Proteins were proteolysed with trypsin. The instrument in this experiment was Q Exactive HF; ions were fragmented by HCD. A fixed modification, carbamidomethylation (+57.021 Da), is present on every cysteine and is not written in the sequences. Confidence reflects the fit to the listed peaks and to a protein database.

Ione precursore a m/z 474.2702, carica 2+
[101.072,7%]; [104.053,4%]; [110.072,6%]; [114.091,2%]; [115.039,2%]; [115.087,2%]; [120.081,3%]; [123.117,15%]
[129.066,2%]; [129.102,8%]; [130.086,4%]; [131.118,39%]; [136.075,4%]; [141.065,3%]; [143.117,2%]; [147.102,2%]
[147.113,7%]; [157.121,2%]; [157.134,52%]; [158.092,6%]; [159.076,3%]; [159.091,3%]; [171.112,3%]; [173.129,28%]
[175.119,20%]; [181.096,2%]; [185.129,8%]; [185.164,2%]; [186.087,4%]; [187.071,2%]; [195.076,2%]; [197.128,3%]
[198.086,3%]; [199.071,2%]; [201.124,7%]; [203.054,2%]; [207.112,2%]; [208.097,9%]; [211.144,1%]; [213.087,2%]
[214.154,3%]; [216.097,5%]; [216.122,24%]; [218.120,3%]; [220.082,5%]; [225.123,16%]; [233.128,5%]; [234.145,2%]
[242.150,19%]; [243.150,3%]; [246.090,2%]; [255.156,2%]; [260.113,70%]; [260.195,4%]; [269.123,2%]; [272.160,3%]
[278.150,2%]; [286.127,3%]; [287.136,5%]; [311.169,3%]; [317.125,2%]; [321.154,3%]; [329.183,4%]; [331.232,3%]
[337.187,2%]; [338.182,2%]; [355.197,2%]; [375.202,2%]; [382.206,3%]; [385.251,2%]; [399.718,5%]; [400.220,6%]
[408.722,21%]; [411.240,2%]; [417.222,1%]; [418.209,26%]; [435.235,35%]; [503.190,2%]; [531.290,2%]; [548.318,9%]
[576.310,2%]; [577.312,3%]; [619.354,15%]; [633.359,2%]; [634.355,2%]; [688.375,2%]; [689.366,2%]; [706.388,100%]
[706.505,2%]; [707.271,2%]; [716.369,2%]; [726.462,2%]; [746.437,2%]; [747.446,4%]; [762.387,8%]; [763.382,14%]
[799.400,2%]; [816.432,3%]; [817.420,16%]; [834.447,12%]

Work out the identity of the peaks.
immonium Q = 101.072, immonium Y = 136.075, int(SA-H2O) = 141.065, int(AL-CO) = 157.134, y1-NH3 = 158.092, int(SA) = 159.076, y1 = 175.119, int(AL) = 185.129, int(QS-H2O) = 198.086, int(LP) = 211.144, a2 = 214.154, int(QS) = 216.097, b2-NH3 = 225.123, b2 = 242.150, int(QSA-H2O) = 269.123, int(SAL) = 272.160, int(QSA) = 287.136, b3-H2O = 311.169, y2-NH3 = 321.154, b3 = 329.183, y2 = 338.182, b4-H2O = 382.206, b4 = 400.220, y7-H2O²⁺ = 408.722, y3-H2O = 417.222, y3-NH3 = 418.209, y3 = 435.235, y4-NH3 = 531.290, y4 = 548.318, y5 = 619.354, y6-H2O = 688.375, y6-NH3 = 689.366, y6 = 706.388, y7-H2O = 816.432, y7-NH3 = 817.420, y7 = 834.447

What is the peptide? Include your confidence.
1. IQSALPYR: 0.99

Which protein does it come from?
Uncharacterized protein (CHLRE_09g389150v5, A0A2K3DDM6), residues 58 to 65.

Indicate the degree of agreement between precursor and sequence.
The theoretical m/z is 474.2691, which gives an error of +2.4 ppm.